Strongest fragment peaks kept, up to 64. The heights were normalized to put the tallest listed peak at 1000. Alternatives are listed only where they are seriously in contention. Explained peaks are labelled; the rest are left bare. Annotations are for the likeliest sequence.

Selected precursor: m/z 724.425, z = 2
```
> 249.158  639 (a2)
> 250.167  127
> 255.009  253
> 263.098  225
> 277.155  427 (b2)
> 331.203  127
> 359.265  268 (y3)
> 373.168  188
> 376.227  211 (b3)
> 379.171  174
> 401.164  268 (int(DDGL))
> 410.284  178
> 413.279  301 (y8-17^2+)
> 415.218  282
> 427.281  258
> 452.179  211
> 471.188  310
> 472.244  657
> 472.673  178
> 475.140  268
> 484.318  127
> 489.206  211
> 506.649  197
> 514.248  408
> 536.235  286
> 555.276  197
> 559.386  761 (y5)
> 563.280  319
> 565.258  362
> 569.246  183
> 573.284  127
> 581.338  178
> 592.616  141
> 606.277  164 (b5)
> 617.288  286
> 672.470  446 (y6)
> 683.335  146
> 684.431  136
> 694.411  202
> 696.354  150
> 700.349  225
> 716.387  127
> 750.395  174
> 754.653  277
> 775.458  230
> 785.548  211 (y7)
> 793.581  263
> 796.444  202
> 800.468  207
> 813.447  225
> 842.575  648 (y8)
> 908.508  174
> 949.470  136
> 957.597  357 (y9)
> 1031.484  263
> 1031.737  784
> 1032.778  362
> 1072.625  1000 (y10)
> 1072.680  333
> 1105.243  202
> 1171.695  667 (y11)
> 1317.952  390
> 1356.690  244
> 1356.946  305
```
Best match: IYVDDGLISLLVK (confidence 99%)
Mods: none | Molecular formula: C68H114N14O20 | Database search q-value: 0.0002 | Neutral mass: 1446.835 Da

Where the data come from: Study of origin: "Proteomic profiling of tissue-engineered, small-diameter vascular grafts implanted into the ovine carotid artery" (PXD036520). The origin of the sample is Ovis aries. Protease used: trypsin. Mass spectrometer used: timsTOF Pro.